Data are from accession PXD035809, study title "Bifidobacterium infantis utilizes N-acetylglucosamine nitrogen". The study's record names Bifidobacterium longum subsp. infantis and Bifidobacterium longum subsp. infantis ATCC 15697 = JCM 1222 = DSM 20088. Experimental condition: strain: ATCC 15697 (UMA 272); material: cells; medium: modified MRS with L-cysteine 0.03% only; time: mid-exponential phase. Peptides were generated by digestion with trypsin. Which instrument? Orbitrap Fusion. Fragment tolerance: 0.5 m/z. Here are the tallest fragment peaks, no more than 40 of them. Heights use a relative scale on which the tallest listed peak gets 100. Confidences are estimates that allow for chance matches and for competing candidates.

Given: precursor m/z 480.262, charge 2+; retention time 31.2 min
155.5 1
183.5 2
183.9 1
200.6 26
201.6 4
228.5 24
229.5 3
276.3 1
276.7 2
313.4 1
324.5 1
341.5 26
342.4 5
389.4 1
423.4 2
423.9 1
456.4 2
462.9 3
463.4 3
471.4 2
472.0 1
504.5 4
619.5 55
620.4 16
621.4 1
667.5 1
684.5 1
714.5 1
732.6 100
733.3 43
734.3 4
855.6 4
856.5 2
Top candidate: NLIDDLTR
Estimated probability: 99%
Modifications: none | Molecular formula: C40H70N12O15 | Theoretical neutral mass: 958.5084 Da | Explained intensity: 67% | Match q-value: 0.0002 | From protein: ATP synthase gamma chain (atpG, B7GTZ2) | Observed mass: 958.509 Da | Order not shown by the fragments: T7-R8
Peak annotations:
| m/z | ion |
|---|---|
| 228.5 | b2 |
| 341.5 | b3 |
| 389.4 | y3 |
| 423.4 | y7++ |
| 456.4 | b4 |
| 471.4 | p-H2O++ |
| 504.5 | y4 |
| 619.5 | y5 |
| 620.4 | y5 isotope |
| 684.5 | b6 |
| 732.6 | y6 |